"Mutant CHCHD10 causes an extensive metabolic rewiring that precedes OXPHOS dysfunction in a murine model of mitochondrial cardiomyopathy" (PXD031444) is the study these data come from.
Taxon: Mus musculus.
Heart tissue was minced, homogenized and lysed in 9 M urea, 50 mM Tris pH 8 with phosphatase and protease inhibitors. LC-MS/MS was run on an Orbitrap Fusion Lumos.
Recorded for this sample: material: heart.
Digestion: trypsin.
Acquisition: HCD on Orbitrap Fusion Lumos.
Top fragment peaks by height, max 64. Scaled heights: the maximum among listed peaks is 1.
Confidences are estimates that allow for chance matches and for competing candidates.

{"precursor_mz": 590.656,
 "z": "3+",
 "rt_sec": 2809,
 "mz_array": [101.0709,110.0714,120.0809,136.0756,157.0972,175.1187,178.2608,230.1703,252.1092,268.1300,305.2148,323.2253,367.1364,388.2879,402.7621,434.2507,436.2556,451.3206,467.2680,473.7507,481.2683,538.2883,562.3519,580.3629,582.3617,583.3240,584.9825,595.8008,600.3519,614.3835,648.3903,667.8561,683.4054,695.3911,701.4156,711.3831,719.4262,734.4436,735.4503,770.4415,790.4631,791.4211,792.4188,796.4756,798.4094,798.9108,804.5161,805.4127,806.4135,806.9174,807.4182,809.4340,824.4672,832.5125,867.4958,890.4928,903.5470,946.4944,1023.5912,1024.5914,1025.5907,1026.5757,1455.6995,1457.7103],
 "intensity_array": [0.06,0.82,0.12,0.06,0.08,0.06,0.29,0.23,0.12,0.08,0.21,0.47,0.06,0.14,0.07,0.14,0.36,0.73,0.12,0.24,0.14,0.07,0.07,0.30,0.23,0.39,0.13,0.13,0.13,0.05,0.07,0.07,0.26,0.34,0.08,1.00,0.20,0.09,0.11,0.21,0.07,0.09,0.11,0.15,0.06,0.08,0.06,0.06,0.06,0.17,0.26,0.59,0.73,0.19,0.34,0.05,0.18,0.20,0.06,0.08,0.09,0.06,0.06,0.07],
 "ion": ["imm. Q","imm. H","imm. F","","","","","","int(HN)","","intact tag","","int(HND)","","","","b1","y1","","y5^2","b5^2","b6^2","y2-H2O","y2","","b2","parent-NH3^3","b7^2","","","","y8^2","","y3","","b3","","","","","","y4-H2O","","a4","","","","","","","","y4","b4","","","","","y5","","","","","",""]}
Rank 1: (+304.21)-MFQLHNDEK(+304.21)
Certainty: 99%
Modifications: a TMTpro tag on the N-terminus and a TMTpro tag on K9
Bond coverage: 8 of 8
Protein's organism: Mus musculus
Observed mass: 1768.946 Da
Order not shown by the fragments: none